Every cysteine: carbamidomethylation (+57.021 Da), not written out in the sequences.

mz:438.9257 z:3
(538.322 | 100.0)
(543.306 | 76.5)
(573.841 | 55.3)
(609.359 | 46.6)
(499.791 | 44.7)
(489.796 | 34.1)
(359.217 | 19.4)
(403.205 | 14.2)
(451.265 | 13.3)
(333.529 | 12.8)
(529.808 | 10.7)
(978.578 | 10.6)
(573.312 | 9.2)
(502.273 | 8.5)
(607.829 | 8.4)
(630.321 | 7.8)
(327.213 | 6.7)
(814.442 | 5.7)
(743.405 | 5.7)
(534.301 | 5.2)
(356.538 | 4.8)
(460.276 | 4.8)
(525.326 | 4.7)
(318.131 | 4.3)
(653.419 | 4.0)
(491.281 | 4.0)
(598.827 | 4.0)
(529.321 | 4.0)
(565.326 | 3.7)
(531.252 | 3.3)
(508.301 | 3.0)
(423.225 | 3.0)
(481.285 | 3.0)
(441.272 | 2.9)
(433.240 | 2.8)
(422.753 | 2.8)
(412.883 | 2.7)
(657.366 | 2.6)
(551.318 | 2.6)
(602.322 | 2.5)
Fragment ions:
y4	525.33
y5 +K	653.42
y5++	327.21
y7++ +VE	441.27
y8 +P	978.58
y8++	489.80
y9++ +P	538.32
y9+++	359.22
y10++ +A	573.84
y11++ +A	609.36
y4-NH3	508.30
y8-NH3++	481.29
y9-H2O++	529.32
y9-NH3++	529.81
y10-NH3++	565.33
int(PPVE)	423.23
int(PPVEK)	551.32
Candidates, best first:
* PAAPPVEKPRPR: very high
Theoretical neutral mass: 1313.7568 Da
Precursor mass error: -1.2 ppm
Share of listed intensity explained: 56%
Backbone bonds with an ion: 7 of 11
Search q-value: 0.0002
Protein's organism: Myxococcus xanthus
Neutral mass: 1313.755 Da
Specificity: one end was not made by the enzyme
Order taken from the database: V6-E7, P9-R12

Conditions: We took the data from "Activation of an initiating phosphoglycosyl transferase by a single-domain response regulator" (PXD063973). In terms of species, the sample is from Myxococcus xanthus DK 1622. Sample details: strain: DK1622 background; material: cells. Proteins were cut into peptides with trypsin. Run on Orbitrap Exploris 480, fragmented with HCD.